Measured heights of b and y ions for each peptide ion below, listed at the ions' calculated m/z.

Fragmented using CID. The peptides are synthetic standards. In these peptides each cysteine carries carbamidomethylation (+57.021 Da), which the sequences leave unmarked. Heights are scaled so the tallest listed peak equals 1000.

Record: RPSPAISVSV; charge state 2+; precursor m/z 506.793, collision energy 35
• 205.1183 → 444 "y2"
• 254.1611 → 41 "b2"
• 255.1452 → 6 "b5 2+"
• 304.1867 → 46 "y3"
• 311.6872 → 6 "b6 2+"
• 341.1932 → 19 "b3"
• 355.2032 → 26 "b7 2+"
• 391.2187 → 231 "y4"
• 404.7374 → 180 "b8 2+"
• 438.2459 → 8 "b4"
• 448.2534 → 1000 "b9 2+"
• 509.2831 → 2 "b5"
• 575.3399 → 1 "y6"
• 622.3671 → 484 "b6"
• 672.3926 → 19 "y7"
• 709.3992 → 131 "b7"
• 759.4247 → 25 "y8"
• 808.4676 → 731 "b8"
• 856.4775 → 1 "y9"
• 895.4996 → 94 "b9"

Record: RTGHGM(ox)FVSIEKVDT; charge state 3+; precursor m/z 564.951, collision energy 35
• 226.6219 → 58 "b4 2+"
• 235.0925 → 40 "y2"
• 255.1326 → 122 "b5 2+"
• 258.1561 → 22 "b2"
• 315.1775 → 32 "b3"
• 328.6503 → 510 "b6 2+"
• 334.1609 → 20 "y3"
• 396.2109 → 11 "y7 2+"
• 402.1845 → 722 "b7 2+"
• 445.7451 → 18 "y8 2+"
• 451.7187 → 649 "b8 2+"
• 452.2365 → 545 "b4"
• 462.2558 → 84 "y4"
• 495.2347 → 283 "b9 2+"
• 509.2579 → 81 "b5"
• 519.2793 → 84 "y9 2+"
• 551.7767 → 111 "b10 2+"
• 591.2985 → 178 "y5"
• 616.2980 → 421 "b11 2+"
• 621.3077 → 20 "y11 2+"
• 656.2933 → 117 "b6"
• 680.3455 → 241 "b12 2+"
• 689.8372 → 29 "y12 2+"
• 704.3825 → 195 "y6"
• 718.3480 → 7 "y13 2+"
• 729.8798 → 210 "b13 2+"
• 768.8718 → 9 "y14 2+"
• 787.3932 → 443 "b14 2+"
• 791.4146 → 1000 "y7"
• 803.3617 → 93 "b7"
• 890.4829 → 129 "y8"
• 902.4301 → 58 "b8"
• 989.4622 → 17 "b9"
• 1037.5514 → 68 "y9"
• 1102.5463 → 29 "b10"
• 1184.5868 → 3 "y10"
• 1231.5889 → 19 "b11"
• 1241.6083 → 5 "y11"

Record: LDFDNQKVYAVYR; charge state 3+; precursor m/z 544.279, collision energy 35
• 169.5948 → 1 "y2 2+"
• 175.1190 → 3 "y1"
• 219.1290 → 2 "y3 2+"
• 229.1183 → 86 "b2"
• 254.6475 → 6 "y4 2+"
• 336.1792 → 41 "y5 2+"
• 338.1823 → 23 "y2"
• 376.1867 → 9 "b3"
• 385.7134 → 11 "y6 2+"
• 431.2087 → 22 "b7 2+"
• 437.2507 → 65 "y3"
• 449.7609 → 14 "y7 2+"
• 480.7429 → 157 "b8 2+"
• 491.2137 → 22 "b4"
• 508.2878 → 157 "y4"
• 513.7902 → 13 "y8 2+"
• 562.2745 → 37 "b9 2+"
• 570.8116 → 46 "y9 2+"
• 597.7931 → 22 "b10 2+"
• 605.2566 → 5 "b5"
• 628.3251 → 71 "y10 2+"
• 647.3273 → 6 "b11 2+"
• 671.3511 → 250 "y5"
• 701.8593 → 1000 "y11 2+"
• 728.8590 → 6 "b12 2+"
• 733.3151 → 17 "b6"
• 759.3728 → 308 "y12 2+"
• 770.4196 → 24 "y6"
• 861.4101 → 59 "b7"
• 898.5145 → 1 "y7"
• 960.4785 → 33 "b8"
• 1026.5731 → 1 "y8"
• 1123.5419 → 3 "b9"
• 1194.5790 → 2 "b10"

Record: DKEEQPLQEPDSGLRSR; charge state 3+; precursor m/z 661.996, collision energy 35
• 187.0895 → 1 "b3 2+"
• 209.6297 → 40 "y3 2+"
• 244.1292 → 34 "b2"
• 251.6108 → 2 "b4 2+"
• 262.1510 → 22 "y2"
• 266.1717 → 3 "y4 2+"
• 294.6824 → 12 "y5 2+"
• 315.6401 → 3 "b5 2+"
• 373.1718 → 111 "b3"
• 395.7119 → 1 "y7 2+"
• 418.2521 → 9 "y3"
• 420.7085 → 9 "b7 2+"
• 484.7378 → 106 "b8 2+"
• 502.2144 → 72 "b4"
• 531.3362 → 9 "y4"
• 549.2591 → 11 "b9 2+"
• 588.3576 → 13 "y5"
• 597.7855 → 23 "b10 2+"
• 629.3309 → 56 "y11 2+"
• 630.2729 → 180 "b5"
• 655.2990 → 1 "b11 2+"
• 675.3896 → 253 "y6"
• 698.8150 → 4 "b12 2+"
• 727.3257 → 12 "b6"
• 741.8866 → 308 "y13 2+"
• 783.8677 → 5 "b14 2+"
• 790.4166 → 21 "y7"
• 806.4079 → 614 "y14 2+"
• 840.4098 → 27 "b7"
• 861.9183 → 390 "b15 2+"
• 870.9292 → 1000 "y15 2+"
• 887.4694 → 89 "y8"
• 905.4343 → 16 "b16 2+"
• 968.4683 → 26 "b8"
• 1016.5120 → 9 "y9"
• 1097.5110 → 87 "b9"
• 1144.5706 → 4 "y10"
• 1194.5637 → 15 "b10"
• 1257.6545 → 2 "y11"
• 1309.5907 → 122 "b11"
• 1354.7074 → 1 "y12"
• 1396.6227 → 1 "b12"
• 1453.6442 → 1 "b13"
• 1566.7281 → 2 "b14"

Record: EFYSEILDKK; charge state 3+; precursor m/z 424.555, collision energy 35
• 138.1075 → 27 "y2 2+"
• 147.1128 → 10 "y1"
• 195.6210 → 8 "y3 2+"
• 252.1630 → 30 "y4 2+"
• 275.2078 → 49 "y2"
• 277.1183 → 22 "b2"
• 308.7050 → 125 "y5 2+"
• 373.2263 → 193 "y6 2+"
• 390.2347 → 22 "y3"
• 416.7424 → 1000 "y7 2+"
• 440.1816 → 3 "b3"
• 498.2740 → 884 "y8 2+"
• 503.3188 → 9 "y4"
• 527.2136 → 2 "b4"
• 563.2768 → 9 "b9 2+"
• 571.8082 → 13 "y9 2+"
• 616.4028 → 4 "y5"
• 656.2562 → 3 "b5"
• 745.4454 → 1 "y6"
• 769.3403 → 4 "b6"
• 997.4513 → 2 "b8"

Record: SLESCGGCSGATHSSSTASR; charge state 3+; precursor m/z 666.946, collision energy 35
• 201.1234 → 48 "b2"
• 261.1375 → 1 "y5 2+"
• 262.1510 → 4 "y2"
• 304.6536 → 1 "y6 2+"
• 330.1660 → 55 "b3"
• 333.1881 → 6 "y3"
• 348.1696 → 1 "y7 2+"
• 416.6990 → 24 "y8 2+"
• 417.1980 → 37 "b4"
• 434.2358 → 18 "y4"
• 467.2229 → 39 "y9 2+"
• 502.7414 → 27 "y10 2+"
• 521.2678 → 20 "y5"
• 531.2521 → 94 "y11 2+"
• 574.7682 → 126 "y12 2+"
• 577.2286 → 43 "b5"
• 608.2998 → 17 "y6"
• 634.2501 → 19 "b6"
• 652.7534 → 10 "b13 2+"
• 654.7835 → 182 "y13 2+"
• 683.2943 → 190 "y14 2+"
• 691.2715 → 4 "b7"
• 695.3318 → 29 "y7"
• 696.2693 → 13 "b14 2+"
• 711.8049 → 710 "y15 2+"
• 739.7854 → 5 "b15 2+"
• 783.3014 → 28 "b16 2+"
• 791.8203 → 439 "y16 2+"
• 832.3907 → 13 "y8"
• 833.8253 → 9 "b17 2+"
• 851.3022 → 10 "b8"
• 869.3438 → 1 "b18 2+"
• 899.8576 → 1000 "y18 2+"
• 933.4385 → 7 "y9"
• 938.3342 → 8 "b9"
• 995.3557 → 8 "b10"
• 1004.4756 → 1 "y10"
• 1061.4971 → 2 "y11"
• 1066.3928 → 7 "b11"
• 1148.5291 → 3 "y12"
• 1167.4406 → 1 "b12"
• 1478.5635 → 1 "b15"

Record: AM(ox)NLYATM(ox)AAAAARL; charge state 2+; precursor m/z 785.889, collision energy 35
• 219.0798 → 1 "b2"
• 288.2030 → 211 "y2"
• 322.1979 → 3 "y7 2+"
• 333.1227 → 121 "b3"
• 359.2401 → 261 "y3"
• 430.2773 → 527 "y4"
• 446.2068 → 293 "b4"
• 446.2395 → 293 "y9 2+"
• 501.3144 → 654 "y5"
• 563.2897 → 31 "y11 2+"
• 572.3515 → 260 "y6"
• 609.2701 → 220 "b5"
• 643.3886 → 296 "y7"
• 676.8532 → 46 "y13 2+"
• 680.3073 → 168 "b6"
• 720.3421 → 390 "b14 2+"
• 750.3709 → 68 "y14 2+"
• 781.3549 → 1 "b7"
• 790.4240 → 43 "y8"
• 891.4717 → 522 "y9"
• 928.3903 → 89 "b8"
• 962.5088 → 894 "y10"
• 999.4274 → 94 "b9"
• 1070.4645 → 274 "b10"
• 1125.5721 → 1000 "y11"
• 1141.5016 → 330 "b11"
• 1212.5388 → 239 "b12"
• 1238.6561 → 80 "y12"
• 1283.5759 → 276 "b13"
• 1352.6991 → 182 "y13"
• 1439.6770 → 1 "b14"
• 1499.7345 → 1 "y14"

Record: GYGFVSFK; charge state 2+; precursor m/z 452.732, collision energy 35
• 147.1128 → 7 "y1"
• 221.0921 → 253 "b2"
• 278.1135 → 51 "b3"
• 294.1812 → 22 "y2"
• 314.1787 → 1 "y5 2+"
• 342.6894 → 5 "y6 2+"
• 381.2133 → 85 "y3"
• 424.2211 → 24 "y7 2+"
• 425.1819 → 71 "b4"
• 480.2816 → 122 "y4"
• 524.2504 → 63 "b5"
• 611.2824 → 17 "b6"
• 627.3501 → 68 "y5"
• 684.3715 → 1000 "y6"
• 758.3508 → 16 "b7"

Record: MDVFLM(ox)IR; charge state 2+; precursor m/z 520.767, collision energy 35
• 175.1190 → 47 "y1"
• 247.0747 → 471 "b2"
• 274.6649 → 3 "y4 2+"
• 288.2030 → 133 "y2"
• 346.1431 → 411 "b3"
• 348.1991 → 9 "y5 2+"
• 397.7333 → 169 "y6 2+"
• 435.2384 → 328 "y3"
• 455.2468 → 10 "y7 2+"
• 493.2115 → 210 "b4"
• 548.3225 → 633 "y4"
• 606.2956 → 113 "b5"
• 695.3909 → 1000 "y5"
• 753.3310 → 82 "b6"
• 794.4593 → 573 "y6"
• 866.4150 → 76 "b7"
• 909.4863 → 187 "y7"

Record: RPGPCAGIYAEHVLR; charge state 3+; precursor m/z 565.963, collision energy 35
• 175.1190 → 61 "y1"
• 194.1394 → 4 "y3 2+"
• 254.1611 → 92 "b2"
• 262.6688 → 226 "y4 2+"
• 284.6367 → 16 "b5 2+"
• 288.2030 → 150 "y2"
• 311.1826 → 11 "b3"
• 320.1552 → 55 "b6 2+"
• 327.1901 → 62 "y5 2+"
• 348.6660 → 287 "b7 2+"
• 362.7086 → 261 "y6 2+"
• 387.2714 → 354 "y3"
• 405.2080 → 467 "b8 2+"
• 444.2403 → 1000 "y7 2+"
• 486.7396 → 872 "b9 2+"
• 500.7823 → 133 "y8 2+"
• 522.2582 → 582 "b10 2+"
• 524.3303 → 729 "y4"
• 529.2931 → 120 "y9 2+"
• 568.2661 → 1 "b5"
• 586.7795 → 176 "b11 2+"
• 639.3032 → 99 "b6"
• 644.8270 → 11 "y11 2+"
• 653.3729 → 715 "y5"
• 655.3090 → 477 "b12 2+"
• 693.3533 → 66 "y12 2+"
• 696.3246 → 619 "b7"
• 704.8431 → 303 "b13 2+"
• 721.8641 → 78 "y13 2+"
• 724.4100 → 885 "y6"
• 761.3852 → 264 "b14 2+"
• 770.3904 → 205 "y14 2+"
• 809.4087 → 932 "b8"
• 887.4734 → 762 "y7"
• 972.4720 → 231 "b9"
• 1000.5574 → 20 "y8"
• 1043.5092 → 70 "b10"
• 1057.5789 → 66 "y9"
• 1128.6160 → 5 "y10"
• 1172.5518 → 130 "b11"
• 1288.6467 → 3 "y11"
• 1309.6106 → 1 "b12"

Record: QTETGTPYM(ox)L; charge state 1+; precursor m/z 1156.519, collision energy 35
• 359.1561 → 1 "b3"
• 442.2006 → 25 "y3"
• 460.2038 → 1 "b4"
• 517.2253 → 2 "b5"
• 539.2534 → 1000 "y4"
• 618.2729 → 38 "b6"
• 640.3011 → 71 "y5"
• 697.3225 → 74 "y6"
• 715.3257 → 3 "b7"
• 798.3702 → 167 "y7"
• 878.3890 → 40 "b8"
• 927.4128 → 76 "y8"
• 1025.4244 → 67 "b9"
• 1028.4604 → 16 "y9"

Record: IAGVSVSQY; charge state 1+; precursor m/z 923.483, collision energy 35
• 310.1397 → 62 "y2"
• 341.2183 → 54 "b4"
• 397.1718 → 174 "y3"
• 428.2504 → 103 "b5"
• 496.2402 → 79 "y4"
• 527.3188 → 511 "b6"
• 583.2722 → 373 "y5"
• 614.3508 → 136 "b7"
• 682.3406 → 69 "y6"
• 739.3621 → 482 "y7"
• 742.4094 → 1000 "b8"
• 810.3992 → 57 "y8"

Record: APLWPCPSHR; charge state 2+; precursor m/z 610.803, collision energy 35
• 175.1190 → 14 "y1"
• 282.1812 → 49 "b3"
• 312.1779 → 9 "y2"
• 377.1767 → 78 "y6 2+"
• 399.2099 → 19 "y3"
• 468.2605 → 320 "b4"
• 470.2163 → 125 "y7 2+"
• 496.2627 → 112 "y4"
• 523.7474 → 28 "b9 2+"
• 526.7584 → 40 "y8 2+"
• 565.3133 → 34 "b5"
• 575.2847 → 106 "y9 2+"
• 656.2933 → 28 "y5"
• 725.3439 → 32 "b6"
• 753.3461 → 1000 "y6"
• 822.3967 → 3 "b7"
• 909.4287 → 4 "b8"
• 939.4254 → 106 "y7"
• 1046.4877 → 39 "b9"
• 1052.5094 → 42 "y8"